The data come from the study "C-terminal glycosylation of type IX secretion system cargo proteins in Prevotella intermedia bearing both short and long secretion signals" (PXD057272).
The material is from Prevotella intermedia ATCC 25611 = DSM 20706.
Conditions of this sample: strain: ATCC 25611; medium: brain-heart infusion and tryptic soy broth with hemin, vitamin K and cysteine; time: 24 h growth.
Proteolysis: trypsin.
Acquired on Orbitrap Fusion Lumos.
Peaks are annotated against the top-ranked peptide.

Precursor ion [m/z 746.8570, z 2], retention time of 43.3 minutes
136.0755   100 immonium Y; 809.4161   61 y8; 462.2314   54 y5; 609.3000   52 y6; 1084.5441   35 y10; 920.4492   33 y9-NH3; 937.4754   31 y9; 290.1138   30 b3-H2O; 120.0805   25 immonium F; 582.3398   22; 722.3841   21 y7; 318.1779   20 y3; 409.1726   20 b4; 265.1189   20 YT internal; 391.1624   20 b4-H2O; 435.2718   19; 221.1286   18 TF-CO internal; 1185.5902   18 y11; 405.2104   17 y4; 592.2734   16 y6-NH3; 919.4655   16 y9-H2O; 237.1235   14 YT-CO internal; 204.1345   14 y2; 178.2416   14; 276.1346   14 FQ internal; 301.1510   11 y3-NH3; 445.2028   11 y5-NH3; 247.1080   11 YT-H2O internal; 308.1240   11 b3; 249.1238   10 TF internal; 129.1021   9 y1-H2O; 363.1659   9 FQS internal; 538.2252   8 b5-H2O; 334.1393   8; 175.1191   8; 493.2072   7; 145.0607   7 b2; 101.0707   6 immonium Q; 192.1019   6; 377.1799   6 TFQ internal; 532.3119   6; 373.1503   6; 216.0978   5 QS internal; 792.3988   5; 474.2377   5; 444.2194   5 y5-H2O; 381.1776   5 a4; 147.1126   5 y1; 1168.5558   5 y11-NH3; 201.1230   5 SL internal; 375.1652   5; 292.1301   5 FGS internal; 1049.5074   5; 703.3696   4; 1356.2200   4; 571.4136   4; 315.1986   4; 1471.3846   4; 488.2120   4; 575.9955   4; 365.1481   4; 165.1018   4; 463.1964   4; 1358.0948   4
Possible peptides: {"GSYTFQSLFGSNGK": "99%"}
PTMs: none
Molecular formula: C67H97N17O22
Theoretical neutral mass: 1491.6994 Da
Matched intensity: 83%
Bond coverage: 12 of 13
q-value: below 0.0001
Measured neutral mass: 1491.699 Da